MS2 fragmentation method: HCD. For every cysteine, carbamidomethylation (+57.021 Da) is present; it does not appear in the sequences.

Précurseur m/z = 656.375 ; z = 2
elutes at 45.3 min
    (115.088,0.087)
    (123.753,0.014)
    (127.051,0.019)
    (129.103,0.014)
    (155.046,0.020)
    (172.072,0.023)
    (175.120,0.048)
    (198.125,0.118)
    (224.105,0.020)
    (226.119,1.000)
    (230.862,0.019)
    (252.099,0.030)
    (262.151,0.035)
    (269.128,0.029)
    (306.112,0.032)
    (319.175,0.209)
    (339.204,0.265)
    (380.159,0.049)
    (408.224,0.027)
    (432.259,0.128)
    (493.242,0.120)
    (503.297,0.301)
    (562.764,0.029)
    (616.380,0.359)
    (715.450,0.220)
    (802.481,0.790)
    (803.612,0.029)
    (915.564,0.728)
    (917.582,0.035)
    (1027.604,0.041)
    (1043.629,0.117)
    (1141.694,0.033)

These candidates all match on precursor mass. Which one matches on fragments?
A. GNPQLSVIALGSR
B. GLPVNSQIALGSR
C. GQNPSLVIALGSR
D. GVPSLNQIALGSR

It is A, GNPQLSVIALGSR. Match counts for b and y ions: 12 for A, 6 for B, 8 for C and 6 for D.

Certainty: high, 99%
Ion assignments: {"226.119": "internal-PQ", "802.481": "y8", "915.564": "y9", "616.380": "y6", "503.297": "y5", "339.204": "internal-PQL", "715.450": "y7", "319.175": "y3", "432.259": "y4", "493.242": "b5-NH3", "198.125": "internal-PQ-CO", "1043.629": "y10", "380.159": "b4-NH3", "175.120": "y1", "262.151": "y2", "252.099": "b3-NH3", "269.128": "b3", "172.072": "b2", "155.046": "b2-NH3"}